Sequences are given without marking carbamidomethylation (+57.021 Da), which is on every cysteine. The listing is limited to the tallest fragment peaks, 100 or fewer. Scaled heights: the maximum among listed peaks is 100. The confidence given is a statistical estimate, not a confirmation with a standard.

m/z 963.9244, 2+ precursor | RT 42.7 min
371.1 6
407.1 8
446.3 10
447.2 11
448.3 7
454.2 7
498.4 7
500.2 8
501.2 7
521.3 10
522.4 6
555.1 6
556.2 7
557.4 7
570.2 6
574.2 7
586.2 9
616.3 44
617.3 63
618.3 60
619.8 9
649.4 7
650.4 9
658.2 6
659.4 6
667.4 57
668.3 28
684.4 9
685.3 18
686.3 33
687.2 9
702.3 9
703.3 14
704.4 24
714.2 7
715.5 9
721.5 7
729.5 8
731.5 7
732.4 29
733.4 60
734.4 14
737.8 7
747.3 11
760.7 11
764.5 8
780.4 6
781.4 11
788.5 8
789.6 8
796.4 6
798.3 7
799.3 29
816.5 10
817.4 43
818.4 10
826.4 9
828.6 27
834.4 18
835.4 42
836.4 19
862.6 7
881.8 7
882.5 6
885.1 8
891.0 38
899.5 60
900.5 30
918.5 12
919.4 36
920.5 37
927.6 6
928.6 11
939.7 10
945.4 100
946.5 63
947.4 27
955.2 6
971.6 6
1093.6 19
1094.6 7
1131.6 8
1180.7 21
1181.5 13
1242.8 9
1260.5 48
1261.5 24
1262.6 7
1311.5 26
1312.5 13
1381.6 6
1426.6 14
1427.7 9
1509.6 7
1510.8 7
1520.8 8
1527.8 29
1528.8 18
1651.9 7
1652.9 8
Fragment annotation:
407.1: y3+ +MEK
570.2: y4+ +Y
667.4: y5+ +P
796.4: y6+ +E
1311.5: y10+
1426.6: y11+ +D
764.5: y12++ +T
828.6: y13++ +K
885.1: y14++ +L
616.3: b6+
747.3: b7+ +M
834.4: b8+ +S
1131.6: b10+ +HC
1260.5: b11+ +E
826.4: b14++ +PYM
891.0: b15++ +E
1509.6: y12-H2O+
817.4: b8-NH3+ or b14-H2O++
668.3: y5+ iso1
1261.5: b11+ iso1
1312.5: y10+ iso1
1427.7: y11+ iso1
Candidate sequences:
1. TGLKTDMSHCEPYMEK [99%]
Modified residues: only the fixed ones
Theoretical neutral mass: 1925.8322 Da
Mass error: +1.1 ppm
Cleavages seen: 13 of 15
Protein match: Phosphoglycerol transferase MdoB-like AlkP superfamily enzyme (HNR31_000223, A0A7W0BWI9)
Species: Thermaerobacillus caldiproteolyticus
Order taken from the database: T1-G2, H9-C10

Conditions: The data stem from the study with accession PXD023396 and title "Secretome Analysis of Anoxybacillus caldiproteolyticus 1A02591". Species: Thermaerobacillus caldiproteolyticus. Sample conditions: strain: 1A02591; material: culture supernatant (secretome); medium: casein medium (0.3% casein, 0.2% yeast extract, artificial seawater, pH 7.5); time: 12 h growth at 55°C; extract: TCA/acetone precipitated proteins, trypsin digest; genome: JAEILW000000000. The proteins had been digested by trypsin. Mass spectrometer: LTQ Orbitrap Elite. Fragmentation method: CID. The fragment scans are low resolution (about ±0.5 m/z).